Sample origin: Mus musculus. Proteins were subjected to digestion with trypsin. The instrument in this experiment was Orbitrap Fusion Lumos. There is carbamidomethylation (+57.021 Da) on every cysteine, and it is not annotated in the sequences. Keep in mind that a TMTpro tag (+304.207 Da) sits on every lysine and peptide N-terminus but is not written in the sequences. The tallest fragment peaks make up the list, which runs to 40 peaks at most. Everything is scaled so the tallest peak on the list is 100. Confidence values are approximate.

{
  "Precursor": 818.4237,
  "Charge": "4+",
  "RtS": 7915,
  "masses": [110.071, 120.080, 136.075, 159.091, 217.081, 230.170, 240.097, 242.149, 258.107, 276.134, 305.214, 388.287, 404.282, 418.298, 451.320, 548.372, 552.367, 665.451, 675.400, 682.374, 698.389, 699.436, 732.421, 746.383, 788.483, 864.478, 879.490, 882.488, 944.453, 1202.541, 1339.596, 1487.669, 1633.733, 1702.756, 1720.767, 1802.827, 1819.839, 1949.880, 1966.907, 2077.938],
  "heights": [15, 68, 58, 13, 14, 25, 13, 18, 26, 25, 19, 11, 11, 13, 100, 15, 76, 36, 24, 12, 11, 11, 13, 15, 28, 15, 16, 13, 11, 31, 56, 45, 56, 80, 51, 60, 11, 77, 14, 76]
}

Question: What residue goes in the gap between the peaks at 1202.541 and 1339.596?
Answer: A gap of 137.055 fits histidine (H), residue mass 137.059.

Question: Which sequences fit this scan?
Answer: VMYMDEEHFFSVEQITAMLLTK
Confidence: 99%

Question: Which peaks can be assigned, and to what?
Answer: 451.320 = y1 | 1702.756 = b11-H2O | 552.367 = y2 | 120.080 = F immonium | 136.075 = Y immonium | 1339.596 = b8 | 1633.733 = b10 | 1720.767 = b11 | 665.451 = y3 | 1202.541 = b7 | 258.107 = EQ internal | 305.214 = whole tag | 242.149 = QI internal | 110.071 = H immonium | 240.097 = EQ-H2O internal | 698.389 = b3 | 1819.839 = b12 | 404.282 = b1 | 944.453 = b5

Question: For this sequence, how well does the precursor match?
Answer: The mass error is -0.4 ppm, as the calculated m/z is 818.4241.

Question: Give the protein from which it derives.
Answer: Heat shock protein 105 kDa (Hsph1, Q61699), residues 103 to 124.

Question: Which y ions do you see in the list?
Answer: y1, y2 and y3.